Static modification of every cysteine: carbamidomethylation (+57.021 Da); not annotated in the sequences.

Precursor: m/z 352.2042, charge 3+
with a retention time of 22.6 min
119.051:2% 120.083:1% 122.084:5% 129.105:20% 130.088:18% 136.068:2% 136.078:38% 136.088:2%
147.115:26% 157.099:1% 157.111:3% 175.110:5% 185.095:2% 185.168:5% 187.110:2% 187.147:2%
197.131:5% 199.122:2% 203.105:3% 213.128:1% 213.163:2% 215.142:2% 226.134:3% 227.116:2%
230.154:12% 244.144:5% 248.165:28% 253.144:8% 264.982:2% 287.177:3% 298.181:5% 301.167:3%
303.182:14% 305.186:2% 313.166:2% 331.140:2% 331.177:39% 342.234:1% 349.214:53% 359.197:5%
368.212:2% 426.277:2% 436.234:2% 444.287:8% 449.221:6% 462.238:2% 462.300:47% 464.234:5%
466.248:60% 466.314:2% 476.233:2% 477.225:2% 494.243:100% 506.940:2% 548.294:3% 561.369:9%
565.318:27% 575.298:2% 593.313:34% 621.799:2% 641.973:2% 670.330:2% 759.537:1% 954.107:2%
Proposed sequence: RSSYVITTK
Estimated probability: 0.99
Molecular formula: C46H79N13O15; Precursor mass error: +8.4 ppm; Share of listed intensity explained: 87%; Bond coverage: 7 of 8; Protein's organism: Homo sapiens; Neutral mass: 1053.591 Da; Stretches of unproven order: R1-S2
Peak identities:
119.051:2%(n/a) 120.083:1%(n/a) 122.084:5%(n/a) 129.105:20%(y1-H2O) 130.088:18%(y1-NH3) 136.068:2%(n/a) 136.078:38%(imm. Y) 136.088:2%(n/a)
147.115:26%(y1) 157.099:1%(n/a) 157.111:3%(n/a) 175.110:5%(y3^2) 185.095:2%(TT-H2O internal) 185.168:5%(VI-CO internal) 187.110:2%(n/a) 187.147:2%(IT-CO internal)
197.131:5%(IT-H2O internal) 199.122:2%(n/a) 203.105:3%(TT internal) 213.128:1%(n/a) 213.163:2%(VI internal) 215.142:2%(IT internal) 226.134:3%(b2-H2O) 227.116:2%(b2-NH3)
230.154:12%(y2-H2O) 244.144:5%(b2) 248.165:28%(y2) 253.144:8%(n/a) 264.982:2%(n/a) 287.177:3%(n/a) 298.181:5%(n/a) 301.167:3%(n/a)
303.182:14%(a3) 305.186:2%(n/a) 313.166:2%(b3-H2O) 331.140:2%(n/a) 331.177:39%(b3) 342.234:1%(n/a) 349.214:53%(y3) 359.197:5%(n/a)
368.212:2%(n/a) 426.277:2%(n/a) 436.234:2%(n/a) 444.287:8%(y4-H2O) 449.221:6%(n/a) 462.238:2%(n/a) 462.300:47%(y4) 464.234:5%(n/a)
466.248:60%(a4) 466.314:2%(n/a) 476.233:2%(b4-H2O) 477.225:2%(n/a) 494.243:100%(b4) 506.940:2%(n/a) 548.294:3%(n/a) 561.369:9%(y5)
565.318:27%(a5) 575.298:2%(b5-H2O) 593.313:34%(b5) 621.799:2%(n/a) 641.973:2%(n/a) 670.330:2%(n/a) 759.537:1%(n/a) 954.107:2%(n/a)

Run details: organism=Homo sapiens. Protease: trypsin. Acquired with HCD fragmentation.